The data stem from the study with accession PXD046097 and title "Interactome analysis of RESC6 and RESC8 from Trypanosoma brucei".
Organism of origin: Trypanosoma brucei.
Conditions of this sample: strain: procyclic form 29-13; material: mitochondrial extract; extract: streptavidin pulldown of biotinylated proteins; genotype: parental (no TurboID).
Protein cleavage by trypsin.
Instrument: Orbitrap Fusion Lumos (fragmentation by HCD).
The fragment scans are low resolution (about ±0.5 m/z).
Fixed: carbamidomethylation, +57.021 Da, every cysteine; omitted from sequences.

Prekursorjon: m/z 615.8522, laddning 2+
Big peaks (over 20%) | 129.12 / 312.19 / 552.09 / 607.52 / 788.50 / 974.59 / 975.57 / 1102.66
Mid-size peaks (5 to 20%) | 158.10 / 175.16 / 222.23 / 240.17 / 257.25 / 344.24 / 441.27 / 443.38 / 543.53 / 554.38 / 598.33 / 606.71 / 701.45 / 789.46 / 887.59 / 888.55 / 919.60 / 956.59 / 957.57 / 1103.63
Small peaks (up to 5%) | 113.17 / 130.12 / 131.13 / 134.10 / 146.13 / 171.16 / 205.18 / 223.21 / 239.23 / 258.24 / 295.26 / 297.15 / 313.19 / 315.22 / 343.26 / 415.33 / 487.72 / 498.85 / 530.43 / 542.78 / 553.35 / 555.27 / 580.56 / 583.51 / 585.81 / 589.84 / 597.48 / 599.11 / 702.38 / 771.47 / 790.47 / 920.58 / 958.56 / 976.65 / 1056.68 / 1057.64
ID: KKSVSFLEHR (0.99)
PTMs: none
Molecular formula: C55H91N17O15
Share of listed intensity explained: 76%
Cleavages seen: 9 of 9
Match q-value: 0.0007
Protein: Acetyl-CoA carboxylase, putative (Tb08.10K10.720, Q57YR7)
Organism: Trypanosoma brucei
Precursor neutral mass: 1229.690 Da
Explained peaks:
158.10  y1-NH3+
175.16  y1+
239.23  b2-H2O+
240.17  b2-NH3+
257.25  b2+
295.26  y2-NH3+
312.19  y2+
344.24  b3+
415.33  a4+
441.27  y3+
443.38  b4+
530.43  b5+
552.09  y9++
554.38  y4+
555.27  y4+ M+1
606.71  precursor-H2O++
701.45  y5+
702.38  y5+ M+1
771.47  y6-NH3+
788.50  y6+
789.46  y6+ M+1
887.59  y7+
888.55  y7+ M+1
919.60  b8+
920.58  b8+ M+1
956.59  y8-H2O+
957.57  y8-NH3+
958.56  y8-NH3+ M+1
974.59  y8+
975.57  y8+ M+1
1056.68  b9+
1057.64  b9+ M+1
1102.66  y9+
1103.63  y9+ M+1